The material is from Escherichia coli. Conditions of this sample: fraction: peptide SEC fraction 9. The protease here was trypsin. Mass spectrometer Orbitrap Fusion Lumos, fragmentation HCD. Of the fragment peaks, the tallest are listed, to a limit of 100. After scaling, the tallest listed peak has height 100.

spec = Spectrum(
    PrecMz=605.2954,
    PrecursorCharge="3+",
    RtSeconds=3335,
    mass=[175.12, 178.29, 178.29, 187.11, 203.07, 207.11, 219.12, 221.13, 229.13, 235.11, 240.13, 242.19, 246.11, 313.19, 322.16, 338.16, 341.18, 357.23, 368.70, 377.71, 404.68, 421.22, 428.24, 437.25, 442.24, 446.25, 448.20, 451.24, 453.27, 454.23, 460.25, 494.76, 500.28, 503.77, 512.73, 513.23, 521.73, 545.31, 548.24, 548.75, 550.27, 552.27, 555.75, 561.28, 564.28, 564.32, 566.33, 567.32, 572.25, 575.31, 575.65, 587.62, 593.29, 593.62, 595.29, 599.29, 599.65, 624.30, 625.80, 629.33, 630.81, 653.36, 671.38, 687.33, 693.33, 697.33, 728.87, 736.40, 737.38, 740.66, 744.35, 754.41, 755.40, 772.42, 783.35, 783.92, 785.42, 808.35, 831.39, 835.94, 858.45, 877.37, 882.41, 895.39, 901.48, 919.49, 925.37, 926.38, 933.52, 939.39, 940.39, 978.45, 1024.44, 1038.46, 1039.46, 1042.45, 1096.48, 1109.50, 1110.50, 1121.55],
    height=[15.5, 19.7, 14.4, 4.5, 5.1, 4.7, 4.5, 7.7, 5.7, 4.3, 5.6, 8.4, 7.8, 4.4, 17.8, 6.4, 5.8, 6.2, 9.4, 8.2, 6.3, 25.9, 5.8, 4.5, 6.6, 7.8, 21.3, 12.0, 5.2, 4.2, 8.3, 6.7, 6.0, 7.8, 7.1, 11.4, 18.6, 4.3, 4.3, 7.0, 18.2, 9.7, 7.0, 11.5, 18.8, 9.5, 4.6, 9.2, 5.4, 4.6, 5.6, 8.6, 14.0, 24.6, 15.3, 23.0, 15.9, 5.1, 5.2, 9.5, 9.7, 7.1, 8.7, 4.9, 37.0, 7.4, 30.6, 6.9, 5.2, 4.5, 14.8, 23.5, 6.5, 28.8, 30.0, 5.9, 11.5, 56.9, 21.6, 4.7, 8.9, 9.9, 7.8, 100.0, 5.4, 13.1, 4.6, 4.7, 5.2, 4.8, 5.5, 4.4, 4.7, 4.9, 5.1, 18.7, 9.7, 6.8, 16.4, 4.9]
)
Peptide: QKVDLSTFSDEE(+14.02)VM(+15.99)R - fair, 70%; alternatively QKVDLSTFSDE(+14.02)EVM(+15.99)R - speculative, 20%
The peaks do not settle the modification site.
Protein: DNA-directed RNA polymerase subunit beta (rpoB, P0A8V4) | Observed mass: 1812.864 Da
Marked peaks (best match):
175.12,y1
203.07,internal SD
207.11,internal FS-CO
235.11,internal FS
240.13,b2-NH3
322.16,y2
338.16,y5-H2O++
357.23,y3-CH4SO
377.71,b7-H2O++
404.68,y6++
421.22,y3
448.20,y7++
451.24,b8-H2O++
454.23,b4-NH3
460.25,b8++
494.76,b9-H2O++
500.28,y4-CH4SO
503.77,b9++
512.73,y8-H2O++
521.73,y8++
552.27,b10-H2O++
561.28,b10++
564.28,y4
566.33,b5-H2O
567.32,b5-NH3
572.25,y9++
599.29,p-H2O+++
625.80,b11++
629.33,y5-CH4SO
653.36,b6-H2O
671.38,b6
693.33,y5
697.33,b12++
744.35,y6-CH4SO
754.41,b7-H2O
755.40,b7-NH3
772.42,b7
808.35,y6
831.39,y7-CH4SO
877.37,y7-H2O
895.39,y7
901.48,b8-H2O
919.49,b8
978.45,y8-CH4SO
1024.44,y8-H2O
1042.45,y8
1121.55,b10